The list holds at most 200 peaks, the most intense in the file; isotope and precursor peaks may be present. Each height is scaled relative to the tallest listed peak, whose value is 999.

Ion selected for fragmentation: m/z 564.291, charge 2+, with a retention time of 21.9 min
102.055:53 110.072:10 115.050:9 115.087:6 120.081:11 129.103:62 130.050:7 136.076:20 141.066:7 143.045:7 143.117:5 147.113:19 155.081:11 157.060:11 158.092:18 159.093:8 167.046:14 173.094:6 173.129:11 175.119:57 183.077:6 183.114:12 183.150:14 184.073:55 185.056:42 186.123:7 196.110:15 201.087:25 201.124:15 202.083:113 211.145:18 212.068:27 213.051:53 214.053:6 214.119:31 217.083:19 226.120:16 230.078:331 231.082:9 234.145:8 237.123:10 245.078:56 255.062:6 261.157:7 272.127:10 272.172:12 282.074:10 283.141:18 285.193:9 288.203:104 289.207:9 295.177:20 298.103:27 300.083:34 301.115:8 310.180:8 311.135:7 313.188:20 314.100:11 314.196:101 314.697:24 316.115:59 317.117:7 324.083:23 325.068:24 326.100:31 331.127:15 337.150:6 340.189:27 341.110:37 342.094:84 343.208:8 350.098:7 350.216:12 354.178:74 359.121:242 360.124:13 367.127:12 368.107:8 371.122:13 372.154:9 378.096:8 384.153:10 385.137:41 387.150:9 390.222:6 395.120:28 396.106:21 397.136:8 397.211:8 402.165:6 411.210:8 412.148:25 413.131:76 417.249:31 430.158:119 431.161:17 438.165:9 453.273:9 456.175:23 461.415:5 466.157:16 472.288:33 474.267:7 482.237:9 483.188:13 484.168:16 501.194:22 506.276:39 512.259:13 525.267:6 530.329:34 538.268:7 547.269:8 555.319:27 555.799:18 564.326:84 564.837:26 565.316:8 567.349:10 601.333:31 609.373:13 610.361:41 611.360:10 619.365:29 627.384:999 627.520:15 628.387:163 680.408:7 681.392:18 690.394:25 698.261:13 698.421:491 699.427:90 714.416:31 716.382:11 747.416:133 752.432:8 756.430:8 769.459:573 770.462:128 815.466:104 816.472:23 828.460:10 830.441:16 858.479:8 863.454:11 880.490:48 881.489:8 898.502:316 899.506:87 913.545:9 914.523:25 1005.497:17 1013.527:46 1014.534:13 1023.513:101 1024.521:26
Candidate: NDEAAPLELR
Reliability: confident
Lower-ranked matches: -
Molecular formula: C47H78N14O18 | Matched intensity: 72% | Species: Methanococcus maripaludis | Precursor neutral mass: 1126.567 Da
Fragment annotation:
- 175.119: y1
- 288.203: y2
- 417.249: y3
- 530.329: y4
- 627.384: y5
- 314.196: y5++
- 698.421: y6
- 769.459: y7
- 898.502: y8
- 1013.527: y9
- 230.078: b2
- 359.121: b3
- 430.158: b4
- 501.194: b5
- 158.092: y1-NH3
- 609.373: y5-H2O
- 610.361: y5-NH3
- 680.408: y6-H2O
- 681.392: y6-NH3
- 752.432: y7-NH3
- 880.490: y8-H2O
- 212.068: b2-H2O
- 213.051: b2-NH3
- 341.110: b3-H2O
- 342.094: b3-NH3
- 412.148: b4-H2O
- 413.131: b4-NH3
- 483.188: b5-H2O
- 484.168: b5-NH3
- 202.083: a2
- 331.127: a3
- 402.165: a4
- 173.094: internal EA-CO
- 183.077: internal EA-H2O
- 183.150: internal PL-CO
- 201.087: internal EA
- 211.145: internal PL
- 217.083: internal DE-CO
- 245.078: internal DE
- 272.127: internal EAA
- 298.103: internal DEA-H2O
- 316.115: internal DEA
- 340.189: internal PLE
- 387.150: internal DEAA
- 453.273: internal PLEL
- 102.055: imm. E
- 214.053: b2-NH3 iso1
- 231.082: b2 iso1
- 289.207: y2 iso1
- 314.697: y5++ iso1
- 317.117: internal DEA iso1
- 360.124: b3 iso1
- 431.161: b4 iso1
- 611.360: y5-NH3 iso1
- 628.387: y5 iso1
- 699.427: y6 iso1
- 770.462: y7 iso1
- 881.489: y8-H2O iso1
- 899.506: y8 iso1
- 1014.534: y9 iso1

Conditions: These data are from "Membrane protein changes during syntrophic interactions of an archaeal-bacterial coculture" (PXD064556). The study's record names Nitratidesulfovibrio vulgaris str. Hildenborough and Methanococcus maripaludis S2. Recorded for this sample: treatment: monoculture; material: whole cells; medium: CCMA medium, anaerobic, 37 °C; time: stationary phase. For digestion, trypsin was used. Instrument used: Orbitrap Exploris 480. Fragmentation used: HCD.